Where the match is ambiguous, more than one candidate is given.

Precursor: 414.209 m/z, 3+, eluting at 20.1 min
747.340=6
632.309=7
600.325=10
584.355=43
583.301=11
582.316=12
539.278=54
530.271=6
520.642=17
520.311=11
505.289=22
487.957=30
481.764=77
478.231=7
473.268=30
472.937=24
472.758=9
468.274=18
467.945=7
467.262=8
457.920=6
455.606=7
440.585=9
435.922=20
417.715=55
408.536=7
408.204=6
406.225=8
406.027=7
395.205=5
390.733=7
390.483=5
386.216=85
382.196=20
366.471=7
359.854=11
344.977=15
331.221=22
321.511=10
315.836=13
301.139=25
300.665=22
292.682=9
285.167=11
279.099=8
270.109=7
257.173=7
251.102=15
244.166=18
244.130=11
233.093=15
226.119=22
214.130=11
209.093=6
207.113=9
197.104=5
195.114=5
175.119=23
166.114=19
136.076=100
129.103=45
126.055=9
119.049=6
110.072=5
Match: YDKAYPGDRR - near certain
Modified residues: none
Chemical formula: C54H81N17O17
Monoisotopic mass: 1239.5996 Da
Intensity explained: 46%
Bond coverage: 7 of 9
Source protein: rRNA methyltransferase 3, mitochondrial (MRM3, Q9HC36)
Protein positions: 94-103
Precursor neutral mass: 1239.605 Da
Fragment assignments: 136.076 -> imm. Y; 166.114 -> y2^2; 175.119 -> y1; 244.130 -> int DK; 251.102 -> a2; 270.109 -> int PGD; 279.099 -> b2; 300.665 -> y5^2; 321.511 -> y8^3; 331.221 -> y2; 359.854 -> y9^3; 382.196 -> y6^2; 408.204 -> parent-H2O^3; 408.536 -> parent-NH3^3; 417.715 -> y7^2; 472.758 -> y8-H2O^2; 478.231 -> b4; 481.764 -> y8^2; 530.271 -> y9-H2O^2; 539.278 -> y9^2; 582.316 -> y5-H2O; 583.301 -> y5-NH3; 600.325 -> y5

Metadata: Biological source: Homo sapiens. Digestion enzyme: trypsin. Precursors were fragmented using HCD.